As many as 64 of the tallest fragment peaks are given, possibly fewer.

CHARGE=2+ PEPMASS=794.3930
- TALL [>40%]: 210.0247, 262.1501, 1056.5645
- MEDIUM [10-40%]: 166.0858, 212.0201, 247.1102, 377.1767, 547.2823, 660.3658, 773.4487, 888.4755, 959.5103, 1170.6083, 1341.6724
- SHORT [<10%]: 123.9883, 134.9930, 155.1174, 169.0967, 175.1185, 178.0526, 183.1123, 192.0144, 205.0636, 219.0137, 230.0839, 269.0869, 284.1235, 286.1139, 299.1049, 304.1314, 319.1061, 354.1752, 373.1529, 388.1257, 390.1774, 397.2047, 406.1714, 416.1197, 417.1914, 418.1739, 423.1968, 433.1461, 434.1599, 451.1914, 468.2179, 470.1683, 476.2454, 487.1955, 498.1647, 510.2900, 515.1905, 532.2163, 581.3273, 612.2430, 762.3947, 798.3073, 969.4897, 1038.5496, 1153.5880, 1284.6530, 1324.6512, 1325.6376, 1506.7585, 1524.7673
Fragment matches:
| m/z | ion |
|---|---|
| 175.1185 | y1 +R |
| 262.1501 | y2 +S |
| 377.1767 | y3 +D |
| 476.2454 | y4 +V |
| 547.2823 | y5 +A |
| 660.3658 | y6 +L |
| 773.4487 | y7 +L |
| 888.4755 | y8 +D |
| 959.5103 | y9 +A |
| 1056.5645 | y10 +P |
| 1170.6083 | y11 +N |
| 1284.6530 | y12 +N |
| 1341.6724 | y13 +G |
| 247.1102 | b2 +VM[+15.9949] |
| 304.1314 | b3 +G |
| 418.1739 | b4 +N |
| 532.2163 | b5 +N |
| 1038.5496 | y10-H2O |
| 1153.5880 | y11-NH3 |
| 1324.6512 | y13-NH3 |
| 183.1123 | b2-CH4SO |
| 354.1752 | b4-CH4SO |
| 468.2179 | b5-CH4SO |
| 515.1905 | b5-NH3 |
| 612.2430 | b6-NH3 |
| 798.3073 | b8-NH3 |
| 390.1774 | a4 |
| 762.3947 | precursor-CH4SO++ |
| 169.0967 | internal PA |
| 205.0636 | internal M[+15.9949]G |
| 284.1235 | internal PAD |
| 286.1139 | internal GNN |
| 319.1061 | internal M[+15.9949]GN |
| 397.2047 | internal PADL |
| 433.1461 | internal M[+15.9949]GNN |
| 510.2900 | internal PADLL |
| 581.3273 | internal PADLLA |
Candidate: VM[+15.9949]GNNPADLLAVDSR, confident
Calculated mass: 1586.7723 Da; Mass error: -0.5 ppm; Matched intensity: 70%; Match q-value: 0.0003; Protein's organism: Homo sapiens; Observed mass: 1586.771 Da

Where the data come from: Sample: Homo sapiens. Conditions of this sample: material: eccrine sweat; clinical group: healthy. Protein digestion was performed with trypsin. Instrument | Q Exactive Plus. Fragment peaks have been charge-reduced to 1+ wherever their charge could be determined.